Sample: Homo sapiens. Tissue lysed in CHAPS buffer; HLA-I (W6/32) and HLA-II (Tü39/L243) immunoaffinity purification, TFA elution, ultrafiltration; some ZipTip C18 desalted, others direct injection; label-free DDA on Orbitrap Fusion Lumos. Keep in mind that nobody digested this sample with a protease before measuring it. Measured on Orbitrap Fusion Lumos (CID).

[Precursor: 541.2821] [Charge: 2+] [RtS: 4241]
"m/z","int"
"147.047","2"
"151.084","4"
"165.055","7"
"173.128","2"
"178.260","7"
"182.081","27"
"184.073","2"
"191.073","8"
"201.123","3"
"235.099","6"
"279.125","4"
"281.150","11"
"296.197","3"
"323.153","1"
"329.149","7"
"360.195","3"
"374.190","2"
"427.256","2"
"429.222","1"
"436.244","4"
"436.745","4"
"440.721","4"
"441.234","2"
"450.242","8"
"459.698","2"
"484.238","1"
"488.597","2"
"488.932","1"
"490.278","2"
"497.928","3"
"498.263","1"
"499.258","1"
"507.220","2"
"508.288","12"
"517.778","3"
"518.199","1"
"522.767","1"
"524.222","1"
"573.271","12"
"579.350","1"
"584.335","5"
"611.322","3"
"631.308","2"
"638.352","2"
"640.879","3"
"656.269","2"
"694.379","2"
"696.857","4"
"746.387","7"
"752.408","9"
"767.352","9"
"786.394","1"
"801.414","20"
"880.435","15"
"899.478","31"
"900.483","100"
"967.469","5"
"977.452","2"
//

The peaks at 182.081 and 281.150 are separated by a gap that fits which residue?
The separation is 99.069, consistent with valine (V) at residue mass 99.068.

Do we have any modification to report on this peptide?
Yes; cyclisation to pyroglutamate on the N-terminus.

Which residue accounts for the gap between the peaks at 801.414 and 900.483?
A residue mass of 99.068, that of valine (V), matches the observed gap of 99.069.

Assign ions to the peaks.
182.081: y(1), 281.150: y(2), 360.195: a(3), 429.222: y(7)++, 579.350: y(5), 631.308: b(5), 694.379: y(6), 801.414: b(7), 900.483: b(8)

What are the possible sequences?
[Gln->pyro-Glu]-QLYDKGLVY
Match confidence: very high
Looks chimeric with: LSLGHPFFY/2 at m/z 540.78, with 201.123: b(2), 329.149: y(2), 508.288: b(5), 573.271: y(4), 752.408: b(7), 767.352: y(6), 880.435: y(7), 899.478: b(8), 967.469: y(8)